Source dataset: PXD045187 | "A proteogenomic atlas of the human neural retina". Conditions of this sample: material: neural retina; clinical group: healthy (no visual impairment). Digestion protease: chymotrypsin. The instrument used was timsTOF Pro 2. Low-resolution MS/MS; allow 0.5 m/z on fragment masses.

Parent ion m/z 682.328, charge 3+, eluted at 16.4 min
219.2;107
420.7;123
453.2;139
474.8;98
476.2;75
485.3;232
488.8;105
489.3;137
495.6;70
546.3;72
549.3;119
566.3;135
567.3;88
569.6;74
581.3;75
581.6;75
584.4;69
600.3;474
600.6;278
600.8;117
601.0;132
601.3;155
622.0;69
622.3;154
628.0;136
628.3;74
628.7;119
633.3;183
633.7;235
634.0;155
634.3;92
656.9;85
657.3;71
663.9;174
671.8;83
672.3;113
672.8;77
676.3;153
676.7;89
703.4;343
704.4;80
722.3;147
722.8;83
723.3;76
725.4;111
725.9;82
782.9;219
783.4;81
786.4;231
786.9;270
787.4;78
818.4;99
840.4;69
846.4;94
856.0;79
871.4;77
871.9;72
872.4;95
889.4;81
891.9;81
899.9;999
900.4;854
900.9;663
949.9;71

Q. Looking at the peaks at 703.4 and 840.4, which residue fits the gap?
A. Between the peaks lies a gap of 137.0, matching histidine (H), for which the residue mass is 137.1.

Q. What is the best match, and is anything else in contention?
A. {"FVGGIKEDTEEHHLRDY": 0.99}

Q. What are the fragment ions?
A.
y3 453.2
y4 566.3
y5 703.4
y6 840.4
y6++ 420.7
y7++ 485.3
y9++ 600.3
y11++ 722.3
y12++ 786.4
y14++ 871.4
y14+++ 581.6
y15++ 899.9
y16+++ 633.7
b8 846.4
b12++ 671.8
b6-H2O 584.4
a2 219.2
precursor-H2O+++ 676.7
y5 isotope 704.4

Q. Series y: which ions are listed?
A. y3, y4, y5, y6, y7, y9, y11, y12, y14, y15 and y16.

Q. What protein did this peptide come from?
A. Heterogeneous nuclear ribonucleoprotein A1 (HNRNPA1, P09651), residues 108 to 124; it is shared, with other genes numbering 3.

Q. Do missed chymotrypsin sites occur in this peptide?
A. It contains 2, located after F1 and L14.